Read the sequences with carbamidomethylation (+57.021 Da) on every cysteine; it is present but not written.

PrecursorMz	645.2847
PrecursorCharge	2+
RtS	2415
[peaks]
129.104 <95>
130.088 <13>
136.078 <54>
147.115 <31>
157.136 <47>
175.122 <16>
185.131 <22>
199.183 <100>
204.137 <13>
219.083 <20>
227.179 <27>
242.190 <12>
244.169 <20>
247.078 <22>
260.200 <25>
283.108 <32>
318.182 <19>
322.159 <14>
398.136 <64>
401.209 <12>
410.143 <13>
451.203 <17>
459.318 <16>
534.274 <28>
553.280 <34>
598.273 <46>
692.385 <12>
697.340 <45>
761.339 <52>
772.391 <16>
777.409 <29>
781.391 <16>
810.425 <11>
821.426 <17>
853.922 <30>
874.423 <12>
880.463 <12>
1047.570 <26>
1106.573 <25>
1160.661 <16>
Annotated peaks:
Imm-Y 136.078
y1 175.122
b3-H2O 283.108
y2 322.159
b4-H2O 398.136
y3 451.203
y4-CH4SO 534.274
y4 598.273
y5-CH4SO 697.340
y5 761.339
y6-CH4SO 810.425
y6 874.423
Possible peptides:
  EGNDLYFEM[+15.9949]R, 0.99
Molecular formula: C55H80N14O20S
Intensity explained: 35%
Cleavages seen: 6 of 9
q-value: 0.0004
From protein: ATP synthase subunit beta (atpD, A0AAW8R8P2)
Precursor neutral mass: 1288.555 Da

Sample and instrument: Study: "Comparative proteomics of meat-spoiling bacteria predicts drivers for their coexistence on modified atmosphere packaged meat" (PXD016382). Conditions of this sample: material: bacterial cells; medium: meat simulation medium; time: exponential growth phase. Cleaved with trypsin. The fragmentation method was HCD, and the measurements were made on Q Exactive HF-X.